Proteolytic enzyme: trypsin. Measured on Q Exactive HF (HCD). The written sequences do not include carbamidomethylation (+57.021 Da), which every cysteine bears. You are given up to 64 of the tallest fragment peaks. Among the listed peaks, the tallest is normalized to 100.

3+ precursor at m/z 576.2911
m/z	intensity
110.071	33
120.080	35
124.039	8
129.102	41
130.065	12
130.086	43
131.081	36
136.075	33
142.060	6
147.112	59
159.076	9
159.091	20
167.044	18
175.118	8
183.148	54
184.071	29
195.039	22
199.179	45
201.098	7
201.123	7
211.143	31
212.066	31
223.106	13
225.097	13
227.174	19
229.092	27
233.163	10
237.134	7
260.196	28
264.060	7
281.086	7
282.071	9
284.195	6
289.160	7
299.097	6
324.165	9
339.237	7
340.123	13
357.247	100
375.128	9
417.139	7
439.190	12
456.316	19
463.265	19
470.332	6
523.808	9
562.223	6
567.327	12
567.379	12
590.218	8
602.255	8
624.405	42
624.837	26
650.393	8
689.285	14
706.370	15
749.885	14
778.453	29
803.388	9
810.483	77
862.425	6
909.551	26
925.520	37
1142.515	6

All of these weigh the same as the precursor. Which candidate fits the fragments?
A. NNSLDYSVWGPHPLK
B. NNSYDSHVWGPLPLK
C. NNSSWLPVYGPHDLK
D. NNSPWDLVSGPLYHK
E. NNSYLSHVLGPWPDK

Candidate B. Matched b and y ion counts: 6 for A, 15 for B, 5 for C, 4 for D and 5 for E.

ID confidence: confident, 99%
Annotated peaks: {"110.071": "imm. H", "129.102": "y1-H2O", "130.086": "y1-NH3", "136.075": "imm. Y", "147.112": "y1", "159.091": "imm. W", "183.148": "int. PL-CO", "201.098": "a2", "211.143": "int. PL", "212.066": "b2-NH3", "225.097": "int. SH", "229.092": "b2", "237.134": "int. HV", "260.196": "y2", "284.195": "y5²⁺", "299.097": "b3-NH3", "324.165": "int. SHV", "339.237": "y3-H2O", "340.123": "int. DSH", "357.247": "y3", "439.190": "int. DSHV", "470.332": "y4", "523.808": "y9²⁺", "567.327": "y10²⁺", "567.379": "y5", "624.405": "y6", "624.837": "y11²⁺", "706.370": "y12²⁺", "749.885": "y13²⁺", "810.483": "y7", "909.551": "y8"}